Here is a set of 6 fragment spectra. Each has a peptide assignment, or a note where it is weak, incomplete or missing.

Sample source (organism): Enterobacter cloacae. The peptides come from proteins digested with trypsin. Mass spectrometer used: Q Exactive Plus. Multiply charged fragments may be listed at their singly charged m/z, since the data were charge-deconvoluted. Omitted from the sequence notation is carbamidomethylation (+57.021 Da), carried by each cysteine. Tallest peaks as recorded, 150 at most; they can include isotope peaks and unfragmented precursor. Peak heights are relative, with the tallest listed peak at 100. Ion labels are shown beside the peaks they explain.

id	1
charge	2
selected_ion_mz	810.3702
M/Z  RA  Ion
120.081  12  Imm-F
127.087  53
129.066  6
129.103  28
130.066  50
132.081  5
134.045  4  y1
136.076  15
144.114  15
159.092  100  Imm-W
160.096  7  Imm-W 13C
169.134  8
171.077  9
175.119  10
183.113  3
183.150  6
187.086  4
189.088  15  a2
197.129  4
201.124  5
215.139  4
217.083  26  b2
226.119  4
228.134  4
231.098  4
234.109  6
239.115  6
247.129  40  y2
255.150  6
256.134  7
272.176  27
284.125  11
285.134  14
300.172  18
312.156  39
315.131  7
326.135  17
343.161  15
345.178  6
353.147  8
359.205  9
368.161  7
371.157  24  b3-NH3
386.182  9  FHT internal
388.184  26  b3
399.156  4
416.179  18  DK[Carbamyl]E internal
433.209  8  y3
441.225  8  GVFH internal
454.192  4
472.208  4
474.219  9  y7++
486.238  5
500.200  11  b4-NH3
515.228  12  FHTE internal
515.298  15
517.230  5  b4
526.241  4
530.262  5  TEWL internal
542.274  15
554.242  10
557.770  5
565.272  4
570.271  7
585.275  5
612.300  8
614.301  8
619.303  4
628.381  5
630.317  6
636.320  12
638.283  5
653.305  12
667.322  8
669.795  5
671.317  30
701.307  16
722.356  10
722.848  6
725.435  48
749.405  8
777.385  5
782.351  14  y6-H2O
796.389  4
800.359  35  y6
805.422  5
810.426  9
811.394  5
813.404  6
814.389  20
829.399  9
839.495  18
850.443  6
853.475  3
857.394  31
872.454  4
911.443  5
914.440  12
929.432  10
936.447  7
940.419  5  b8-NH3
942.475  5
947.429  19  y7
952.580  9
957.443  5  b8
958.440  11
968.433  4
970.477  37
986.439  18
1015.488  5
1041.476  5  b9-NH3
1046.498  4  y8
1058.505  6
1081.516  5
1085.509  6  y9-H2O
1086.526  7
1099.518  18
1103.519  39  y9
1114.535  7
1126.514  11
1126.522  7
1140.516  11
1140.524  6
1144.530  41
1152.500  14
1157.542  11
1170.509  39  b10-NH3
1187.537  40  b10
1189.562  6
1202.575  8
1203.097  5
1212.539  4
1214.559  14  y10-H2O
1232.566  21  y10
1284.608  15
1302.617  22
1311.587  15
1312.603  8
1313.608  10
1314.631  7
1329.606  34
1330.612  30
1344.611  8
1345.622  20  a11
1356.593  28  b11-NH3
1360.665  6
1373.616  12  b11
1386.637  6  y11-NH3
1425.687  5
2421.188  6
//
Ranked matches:
* TDK[Carbamyl]EGVFHTEWLD [0.90]
Precursor mass error: -0.3 ppm | Neutral mass: 1618.726 Da

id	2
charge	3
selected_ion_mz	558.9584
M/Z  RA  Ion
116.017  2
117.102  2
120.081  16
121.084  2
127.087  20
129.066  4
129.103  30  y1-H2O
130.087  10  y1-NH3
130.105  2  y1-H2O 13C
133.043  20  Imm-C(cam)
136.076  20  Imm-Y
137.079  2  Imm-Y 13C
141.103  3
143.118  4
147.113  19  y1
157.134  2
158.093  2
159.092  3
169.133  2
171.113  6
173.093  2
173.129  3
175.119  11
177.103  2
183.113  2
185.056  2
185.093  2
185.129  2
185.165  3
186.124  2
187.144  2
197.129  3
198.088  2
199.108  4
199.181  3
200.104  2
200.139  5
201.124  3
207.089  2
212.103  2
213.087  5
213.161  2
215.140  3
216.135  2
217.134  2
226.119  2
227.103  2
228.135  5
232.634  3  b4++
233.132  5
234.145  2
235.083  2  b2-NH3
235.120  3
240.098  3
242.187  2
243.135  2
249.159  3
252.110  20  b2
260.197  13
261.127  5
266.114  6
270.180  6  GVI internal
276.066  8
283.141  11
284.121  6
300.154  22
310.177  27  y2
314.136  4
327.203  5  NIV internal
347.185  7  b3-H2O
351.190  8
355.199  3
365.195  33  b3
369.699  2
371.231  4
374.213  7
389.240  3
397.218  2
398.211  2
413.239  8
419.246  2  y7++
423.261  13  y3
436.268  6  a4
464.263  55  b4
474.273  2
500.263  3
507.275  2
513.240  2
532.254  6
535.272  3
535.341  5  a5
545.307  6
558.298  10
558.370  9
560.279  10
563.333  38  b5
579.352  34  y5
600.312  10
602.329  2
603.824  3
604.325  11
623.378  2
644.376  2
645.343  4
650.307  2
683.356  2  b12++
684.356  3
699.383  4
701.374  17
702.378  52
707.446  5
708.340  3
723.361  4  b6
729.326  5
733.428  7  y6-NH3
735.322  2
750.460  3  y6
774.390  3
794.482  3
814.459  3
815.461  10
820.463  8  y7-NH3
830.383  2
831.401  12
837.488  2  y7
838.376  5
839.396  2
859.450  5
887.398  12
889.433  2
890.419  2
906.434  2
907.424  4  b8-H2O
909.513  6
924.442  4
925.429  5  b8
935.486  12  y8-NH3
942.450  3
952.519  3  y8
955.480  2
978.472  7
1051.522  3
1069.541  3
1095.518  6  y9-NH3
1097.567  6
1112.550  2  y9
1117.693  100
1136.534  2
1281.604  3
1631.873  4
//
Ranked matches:
* HNIVVCDSK[Carbamyl]GVIYK [0.90]
Precursor mass error: -1.5 ppm | Neutral mass: 1673.853 Da

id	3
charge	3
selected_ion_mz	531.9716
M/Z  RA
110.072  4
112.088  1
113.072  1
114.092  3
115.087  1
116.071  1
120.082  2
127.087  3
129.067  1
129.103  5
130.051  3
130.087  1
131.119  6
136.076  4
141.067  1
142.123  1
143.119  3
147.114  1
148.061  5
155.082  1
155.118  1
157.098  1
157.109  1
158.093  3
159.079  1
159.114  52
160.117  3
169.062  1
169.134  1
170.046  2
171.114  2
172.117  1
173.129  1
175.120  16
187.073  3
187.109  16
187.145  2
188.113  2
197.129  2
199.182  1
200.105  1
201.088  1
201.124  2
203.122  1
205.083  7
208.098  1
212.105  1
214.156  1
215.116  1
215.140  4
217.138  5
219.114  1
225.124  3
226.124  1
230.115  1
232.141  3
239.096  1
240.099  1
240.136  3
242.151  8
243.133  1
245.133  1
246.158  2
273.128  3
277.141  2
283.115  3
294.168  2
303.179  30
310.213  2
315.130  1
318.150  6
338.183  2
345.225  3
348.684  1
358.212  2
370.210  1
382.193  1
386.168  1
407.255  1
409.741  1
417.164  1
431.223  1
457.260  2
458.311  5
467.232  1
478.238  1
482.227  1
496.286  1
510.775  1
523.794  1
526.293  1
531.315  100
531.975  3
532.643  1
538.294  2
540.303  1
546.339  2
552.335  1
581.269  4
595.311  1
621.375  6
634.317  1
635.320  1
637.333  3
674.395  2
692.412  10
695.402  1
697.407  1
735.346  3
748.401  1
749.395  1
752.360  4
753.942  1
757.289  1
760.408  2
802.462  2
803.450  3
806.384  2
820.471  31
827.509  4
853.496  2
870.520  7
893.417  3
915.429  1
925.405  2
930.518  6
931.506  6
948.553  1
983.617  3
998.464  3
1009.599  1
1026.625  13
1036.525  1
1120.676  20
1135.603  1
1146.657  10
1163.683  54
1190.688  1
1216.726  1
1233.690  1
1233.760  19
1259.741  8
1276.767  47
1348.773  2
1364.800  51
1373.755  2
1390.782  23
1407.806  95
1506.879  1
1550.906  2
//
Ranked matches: no confident match
Neutral mass: 1592.893 Da

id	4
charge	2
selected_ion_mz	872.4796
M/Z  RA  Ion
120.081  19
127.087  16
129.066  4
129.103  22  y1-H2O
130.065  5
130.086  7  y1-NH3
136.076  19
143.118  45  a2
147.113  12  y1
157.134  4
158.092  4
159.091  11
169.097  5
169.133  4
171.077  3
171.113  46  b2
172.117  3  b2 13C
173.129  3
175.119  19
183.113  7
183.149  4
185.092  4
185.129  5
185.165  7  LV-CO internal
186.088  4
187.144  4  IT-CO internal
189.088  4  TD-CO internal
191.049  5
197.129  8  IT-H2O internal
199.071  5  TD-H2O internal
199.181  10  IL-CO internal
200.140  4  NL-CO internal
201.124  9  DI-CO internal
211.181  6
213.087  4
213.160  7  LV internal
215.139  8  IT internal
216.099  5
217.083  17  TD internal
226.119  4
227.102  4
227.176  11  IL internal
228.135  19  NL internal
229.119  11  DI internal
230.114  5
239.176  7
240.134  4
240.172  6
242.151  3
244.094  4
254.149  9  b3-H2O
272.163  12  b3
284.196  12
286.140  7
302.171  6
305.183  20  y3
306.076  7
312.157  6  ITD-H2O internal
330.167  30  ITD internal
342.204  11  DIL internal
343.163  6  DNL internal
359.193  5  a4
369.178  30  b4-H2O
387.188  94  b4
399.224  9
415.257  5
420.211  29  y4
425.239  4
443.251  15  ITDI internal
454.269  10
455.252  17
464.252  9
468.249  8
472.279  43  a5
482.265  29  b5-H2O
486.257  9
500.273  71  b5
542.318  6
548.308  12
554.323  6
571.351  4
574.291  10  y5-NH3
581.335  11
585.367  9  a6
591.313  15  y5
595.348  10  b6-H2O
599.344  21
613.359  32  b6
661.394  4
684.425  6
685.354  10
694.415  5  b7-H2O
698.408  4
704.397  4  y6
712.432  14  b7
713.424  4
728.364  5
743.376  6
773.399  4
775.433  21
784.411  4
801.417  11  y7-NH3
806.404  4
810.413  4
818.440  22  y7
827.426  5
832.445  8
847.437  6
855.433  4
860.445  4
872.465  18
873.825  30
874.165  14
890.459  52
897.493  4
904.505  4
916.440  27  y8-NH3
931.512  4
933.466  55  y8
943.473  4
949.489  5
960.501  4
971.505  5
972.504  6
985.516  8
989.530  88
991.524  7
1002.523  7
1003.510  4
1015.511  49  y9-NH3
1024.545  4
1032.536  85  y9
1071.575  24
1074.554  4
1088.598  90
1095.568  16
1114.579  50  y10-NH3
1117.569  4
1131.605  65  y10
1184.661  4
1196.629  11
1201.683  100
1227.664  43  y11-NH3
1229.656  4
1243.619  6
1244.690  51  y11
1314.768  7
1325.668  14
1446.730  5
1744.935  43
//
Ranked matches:
* GITDILVVDNLK[Carbamyl]DGTK [0.90]
Precursor mass error: +1.8 ppm | Neutral mass: 1742.945 Da

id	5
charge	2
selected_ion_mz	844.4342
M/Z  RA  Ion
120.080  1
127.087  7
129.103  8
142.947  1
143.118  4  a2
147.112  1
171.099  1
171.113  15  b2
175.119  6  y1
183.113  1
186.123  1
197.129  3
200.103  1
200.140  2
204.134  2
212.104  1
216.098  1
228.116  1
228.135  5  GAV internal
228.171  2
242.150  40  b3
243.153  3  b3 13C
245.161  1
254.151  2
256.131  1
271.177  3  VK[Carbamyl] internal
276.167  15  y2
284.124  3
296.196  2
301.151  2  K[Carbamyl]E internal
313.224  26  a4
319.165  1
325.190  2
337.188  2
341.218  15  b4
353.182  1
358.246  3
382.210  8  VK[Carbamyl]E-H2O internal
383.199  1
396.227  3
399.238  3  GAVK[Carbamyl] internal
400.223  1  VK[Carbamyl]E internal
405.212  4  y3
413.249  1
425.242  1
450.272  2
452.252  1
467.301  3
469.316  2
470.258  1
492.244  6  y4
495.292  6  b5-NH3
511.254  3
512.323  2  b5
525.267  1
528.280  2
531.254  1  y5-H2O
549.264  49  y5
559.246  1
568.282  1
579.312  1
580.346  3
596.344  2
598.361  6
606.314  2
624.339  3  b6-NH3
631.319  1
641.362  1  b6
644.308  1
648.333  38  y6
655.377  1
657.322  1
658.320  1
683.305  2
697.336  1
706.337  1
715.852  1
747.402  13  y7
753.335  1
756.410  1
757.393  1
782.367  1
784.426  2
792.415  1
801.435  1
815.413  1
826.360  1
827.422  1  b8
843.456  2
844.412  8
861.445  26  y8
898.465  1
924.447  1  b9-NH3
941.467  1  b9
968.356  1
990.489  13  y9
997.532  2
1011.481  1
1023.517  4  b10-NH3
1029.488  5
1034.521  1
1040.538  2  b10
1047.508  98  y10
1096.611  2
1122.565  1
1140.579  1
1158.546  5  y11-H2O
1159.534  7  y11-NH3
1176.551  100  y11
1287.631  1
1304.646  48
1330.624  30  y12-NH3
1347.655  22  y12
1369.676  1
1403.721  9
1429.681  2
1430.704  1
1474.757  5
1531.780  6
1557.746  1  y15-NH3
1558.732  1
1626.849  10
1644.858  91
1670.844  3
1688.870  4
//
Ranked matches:
* IGAVK[Carbamyl]EGENVVGSETR [0.90]
Precursor mass error: +0.1 ppm | Neutral mass: 1686.854 Da

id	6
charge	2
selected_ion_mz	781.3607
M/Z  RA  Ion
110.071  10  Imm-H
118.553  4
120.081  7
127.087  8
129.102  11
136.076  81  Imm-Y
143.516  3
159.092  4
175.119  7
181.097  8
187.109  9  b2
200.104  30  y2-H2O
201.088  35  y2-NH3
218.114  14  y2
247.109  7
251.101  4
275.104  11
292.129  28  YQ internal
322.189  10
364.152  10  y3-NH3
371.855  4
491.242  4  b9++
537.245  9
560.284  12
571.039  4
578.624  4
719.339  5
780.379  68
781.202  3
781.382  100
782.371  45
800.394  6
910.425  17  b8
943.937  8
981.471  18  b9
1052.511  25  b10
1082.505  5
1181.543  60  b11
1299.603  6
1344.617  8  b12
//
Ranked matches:
* VSTEEVHQAAEYQA [0.90]
Precursor mass error: +0.8 ppm | Neutral mass: 1560.707 Da